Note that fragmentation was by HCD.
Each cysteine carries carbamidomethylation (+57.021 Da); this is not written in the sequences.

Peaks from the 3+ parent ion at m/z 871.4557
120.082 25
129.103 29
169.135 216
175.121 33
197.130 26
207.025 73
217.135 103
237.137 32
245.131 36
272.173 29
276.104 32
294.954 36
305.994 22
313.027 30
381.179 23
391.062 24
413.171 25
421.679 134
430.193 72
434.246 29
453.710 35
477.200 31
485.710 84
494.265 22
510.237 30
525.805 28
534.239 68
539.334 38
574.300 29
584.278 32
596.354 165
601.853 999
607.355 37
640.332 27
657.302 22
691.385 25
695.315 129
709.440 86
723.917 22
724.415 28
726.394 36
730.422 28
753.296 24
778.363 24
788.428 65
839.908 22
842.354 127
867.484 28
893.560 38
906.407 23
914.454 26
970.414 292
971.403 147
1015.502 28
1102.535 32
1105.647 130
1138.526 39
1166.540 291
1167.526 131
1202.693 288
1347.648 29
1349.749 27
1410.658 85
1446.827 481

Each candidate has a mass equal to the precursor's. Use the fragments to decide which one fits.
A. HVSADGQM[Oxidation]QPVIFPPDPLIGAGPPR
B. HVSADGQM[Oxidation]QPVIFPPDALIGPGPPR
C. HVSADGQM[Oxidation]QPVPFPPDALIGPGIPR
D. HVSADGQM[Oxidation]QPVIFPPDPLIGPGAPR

C, peptide HVSADGQM[Oxidation]QPVPFPPDALIGPGIPR. Matched b and y ion counts: 13 for A, 13 for B, 22 for C and 13 for D.

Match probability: 0.99
Fragment assignments: y1 (175.12), y2 (272.17), y5 (539.33), y6 (596.35), y7 (709.44), y9 (893.56), y11 (1105.65), y12 (1202.69), y12(2+) (601.85), y13 (1349.75), y14 (1446.83), y14(2+) (723.92), b2 (237.14), b5 (510.24), b7 (695.32), b8 (842.35), b8(2+) (421.68), b9 (970.41), b9(2+) (485.71), b10(2+) (534.24), b11 (1166.54), b13 (1410.66), b8-NH3(2+) (413.17), b9-CH4SO (906.41), b9-NH3(2+) (477.20), b11-CH4SO (1102.54), int PV-CO (169.14), int PV (197.13), int PF-CO (217.14), int PF (245.13), int QM[Oxidation] (276.10), int PPDA (381.18), int PPDAL (494.27), imm(F) (120.08), y14(2+) isotope (724.42)